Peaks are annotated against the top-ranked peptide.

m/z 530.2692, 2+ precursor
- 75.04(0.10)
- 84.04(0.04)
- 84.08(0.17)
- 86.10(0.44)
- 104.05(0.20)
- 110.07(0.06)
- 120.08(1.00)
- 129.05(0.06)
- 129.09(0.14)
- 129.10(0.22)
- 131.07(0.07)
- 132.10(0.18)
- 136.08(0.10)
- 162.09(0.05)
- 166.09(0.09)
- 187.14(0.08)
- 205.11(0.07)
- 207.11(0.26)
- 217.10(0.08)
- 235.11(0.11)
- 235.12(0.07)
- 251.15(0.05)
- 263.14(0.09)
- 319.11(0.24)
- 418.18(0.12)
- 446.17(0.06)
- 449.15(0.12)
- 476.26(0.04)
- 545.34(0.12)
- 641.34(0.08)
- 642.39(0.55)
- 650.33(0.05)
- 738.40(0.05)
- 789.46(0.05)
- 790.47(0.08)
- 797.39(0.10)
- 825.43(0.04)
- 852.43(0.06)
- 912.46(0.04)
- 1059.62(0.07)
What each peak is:
84.04  imm. Q-NH3
86.10  imm. L/I
104.05  imm. M
110.07  imm. H
120.08  imm. F
132.10  y1+
207.11  a2+
217.10  b2-H2O+
235.11  b2+
235.12  internal-PH
251.15  internal-HL
263.14  y2+
476.26  internal-PHLQ
641.34  y5+
738.40  y6+
797.39  b7+
825.43  y7+
912.46  y8+
Candidates:
* FSSPHLQML | 99%
Molecular formula: C48H74N12O13S; Monoisotopic mass: 1058.5219 Da; Error: +1.8 ppm; Share of listed intensity explained: 53%; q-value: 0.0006; Source protein: HAUS augmin-like complex subunit 7 (HAUS7, Q99871); Location: 169-177; Stretches of unproven order: H5-Q7

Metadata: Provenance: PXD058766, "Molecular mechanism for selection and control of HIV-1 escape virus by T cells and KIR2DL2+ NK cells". Species listed for the study: Homo sapiens and Human immunodeficiency virus 1. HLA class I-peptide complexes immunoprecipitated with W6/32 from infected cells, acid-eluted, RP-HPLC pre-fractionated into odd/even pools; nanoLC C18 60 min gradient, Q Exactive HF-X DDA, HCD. Sample conditions: strain: CD4.221-C*12:02; material: B lymphoblastoid cells; treatment: HIV-1 NL4-3 PolV472A infection; genotype: virus Pol V472A mutant; time: 3 days post infection; extract: HLA class I peptides (W6/32 immunoprecipitation); fraction: even fraction pool. The peptides were not produced by a protease digestion step.